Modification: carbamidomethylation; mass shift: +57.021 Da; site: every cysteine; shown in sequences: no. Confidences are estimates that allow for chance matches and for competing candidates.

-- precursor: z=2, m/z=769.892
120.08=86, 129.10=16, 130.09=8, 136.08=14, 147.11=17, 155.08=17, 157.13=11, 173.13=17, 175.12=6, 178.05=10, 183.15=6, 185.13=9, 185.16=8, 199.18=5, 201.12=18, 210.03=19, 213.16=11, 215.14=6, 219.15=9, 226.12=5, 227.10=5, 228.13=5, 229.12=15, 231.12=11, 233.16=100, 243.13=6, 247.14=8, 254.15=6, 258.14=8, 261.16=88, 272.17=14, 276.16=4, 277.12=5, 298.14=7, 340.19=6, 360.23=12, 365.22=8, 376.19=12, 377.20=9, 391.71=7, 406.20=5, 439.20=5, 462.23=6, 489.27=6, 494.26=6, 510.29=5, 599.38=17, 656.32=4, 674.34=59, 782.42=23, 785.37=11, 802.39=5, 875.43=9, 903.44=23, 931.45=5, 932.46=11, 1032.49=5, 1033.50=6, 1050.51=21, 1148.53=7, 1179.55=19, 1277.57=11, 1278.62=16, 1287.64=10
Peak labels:
  120.08 imm. F
  129.10 y1-H2O
  130.09 y1-NH3
  147.11 y1
  201.12 VE-CO internal
  219.15 FV-CO internal
  226.12 QP internal
  229.12 VE internal
  233.16 a2
  247.14 FV internal
  258.14 y2-H2O
  261.16 b2
  276.16 y2
  277.12 EF internal
  298.14 PAE internal
  360.23 b3
  376.19 FVE internal
  377.20 y3
  489.27 b4
  656.32 y6-H2O
  674.34 y6
  785.37 y7-NH3
  802.39 y7
  903.44 y8
  1032.49 y9-H2O
  1033.50 y9-H2O M+1
  1050.51 y9
  1179.55 y10
  1278.62 y11
Top candidate: IFVEFTQPAETEK
Estimated confidence: near certain, 99%
Calculated mass: 1537.7664 Da
Intensity explained: 65%
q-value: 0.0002
Taxon: Porites lobata
Observed mass: 1537.769 Da

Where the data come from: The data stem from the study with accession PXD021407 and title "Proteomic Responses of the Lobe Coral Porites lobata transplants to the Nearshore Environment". The sample derives from Porites lobata. Sample conditions: material: coral fragment; extract: host S9 post-mitochondrial protein fraction, tryptic digest. The peptides result from digestion with trypsin. The measurements used Q Exactive as the mass spectrometer and HCD for fragmentation.